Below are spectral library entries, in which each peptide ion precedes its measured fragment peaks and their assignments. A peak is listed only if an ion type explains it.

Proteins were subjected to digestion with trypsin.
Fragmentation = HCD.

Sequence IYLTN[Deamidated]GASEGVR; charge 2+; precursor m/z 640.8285
136.076, 100 (imm. Y) / 249.159, 92 (a2+) / 891.416, 89 (y9+) / 277.155, 68 (b2+) / 790.368, 63 (y8+)
1004.500, 58 (y10+) / 675.342, 50 (y7+) / 175.119, 19 (y1+) / 215.139, 12 (int LT) / 1167.563, 12 (y11+)
331.207, 9 (y3+) / 547.284, 9 (y5+) / 986.489, 8 (y10-H2O+) / 773.343, 8 (y8-NH3+) / 187.144, 7 (int LT-CO)
873.404, 7 (y9-H2O+) / 772.356, 6 (y8-H2O+) / 618.322, 6 (y6+) / 493.749, 5 (y10-H2O++)
Conf.: 99%